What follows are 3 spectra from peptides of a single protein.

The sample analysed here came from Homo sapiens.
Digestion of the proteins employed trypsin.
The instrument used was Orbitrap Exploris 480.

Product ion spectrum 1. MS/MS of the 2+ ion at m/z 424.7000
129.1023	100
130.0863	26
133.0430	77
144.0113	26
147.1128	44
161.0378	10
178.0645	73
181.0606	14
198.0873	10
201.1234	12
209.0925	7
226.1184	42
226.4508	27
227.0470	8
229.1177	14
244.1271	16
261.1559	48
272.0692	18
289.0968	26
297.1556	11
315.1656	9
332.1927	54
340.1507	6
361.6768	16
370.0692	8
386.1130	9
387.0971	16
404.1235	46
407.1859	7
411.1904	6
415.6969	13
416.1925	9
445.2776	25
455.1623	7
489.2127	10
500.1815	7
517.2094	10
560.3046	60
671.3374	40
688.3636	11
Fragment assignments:
y1+ +K 147.1128
y2+ +N 261.1559
y3+ +A 332.1927
y4+ +I 445.2776
y5+ +D 560.3046
y6+ +Q 688.3636
b2+ +C(+57.02)Q 289.0968
b3+ +D 404.1235
b4+ +I 517.2094
y1-H2O+ 129.1023
y1-NH3+ 130.0863
y2-NH3+ 244.1271
y3-NH3+ 315.1656
y6-NH3+ 671.3374
b2-NH3+ 272.0692
b3-H2O+ 386.1130
b3-NH3+ 387.0971
b4-NH3+ 500.1815
a1+ 133.0430
a4+ 489.2127
prec-H2O++ 415.6969
internal-DI-CO 201.1234
internal-DI 229.1177
Sequences that fit:
  C(+57.02)QDIANK (confident, 99%)

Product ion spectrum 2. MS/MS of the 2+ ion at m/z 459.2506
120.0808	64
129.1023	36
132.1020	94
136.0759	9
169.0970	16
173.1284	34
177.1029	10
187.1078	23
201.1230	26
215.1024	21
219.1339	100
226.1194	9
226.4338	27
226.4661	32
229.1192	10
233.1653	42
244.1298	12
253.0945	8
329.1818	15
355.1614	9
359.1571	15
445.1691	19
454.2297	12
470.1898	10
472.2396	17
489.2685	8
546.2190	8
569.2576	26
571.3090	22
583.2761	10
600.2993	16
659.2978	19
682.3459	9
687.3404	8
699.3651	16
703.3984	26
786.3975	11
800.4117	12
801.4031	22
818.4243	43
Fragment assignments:
y1+ +L 132.1020
y2+ +S 219.1339
y6+ 703.3984
y7+ +D 818.4243
b2+ +VD 215.1024
b5+ +KDL 571.3090
b6+ +Q 699.3651
b7+ +S 786.3975
y2-H2O+ 201.1230
y3-H2O+ 329.1818
y7-H2O+ 800.4117
y7-NH3+ 801.4031
b6-NH3+ 682.3459
a2+ 187.1078
internal-DL 229.1192
internal-DK 244.1298
internal-DKD 359.1571
internal-DKDL 472.2396
Sequences that fit:
  VDKDLQSL (confident, 98%)

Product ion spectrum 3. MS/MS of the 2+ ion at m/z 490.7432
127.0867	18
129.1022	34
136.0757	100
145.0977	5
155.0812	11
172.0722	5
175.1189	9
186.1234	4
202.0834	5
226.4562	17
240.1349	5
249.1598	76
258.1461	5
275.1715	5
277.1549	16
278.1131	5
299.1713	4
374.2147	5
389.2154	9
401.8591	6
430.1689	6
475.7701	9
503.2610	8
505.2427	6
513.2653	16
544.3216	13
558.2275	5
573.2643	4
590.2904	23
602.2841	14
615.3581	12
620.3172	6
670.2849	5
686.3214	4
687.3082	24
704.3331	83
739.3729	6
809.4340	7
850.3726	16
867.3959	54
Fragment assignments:
y2+ +QK 275.1715
y3+ +N 389.2154
y4+ +N 503.2610
y5+ +S 590.2904
y6+ +N 704.3331
y7+ +Y 867.3959
b2+ +IY 277.1549
y1-H2O+ 129.1022
y2-NH3+ 258.1461
y5-NH3+ 573.2643
y6-H2O+ 686.3214
y6-NH3+ 687.3082
y7-NH3+ 850.3726
a2+ 249.1598
internal-NS 202.0834
internal-YN 278.1131
internal-NSNN 430.1689
imm. Y 136.0757
Sequences that fit:
  IYNSNNQK (confident, 99%)

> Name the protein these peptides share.
Fibrinogen gamma chain (FGG, P02679).

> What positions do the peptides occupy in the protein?
VDKDLQSL (62-69), IYNSNNQK (139-146), CQDIANK (179-185).

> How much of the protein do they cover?
In residues: 23 of 453, or 5%.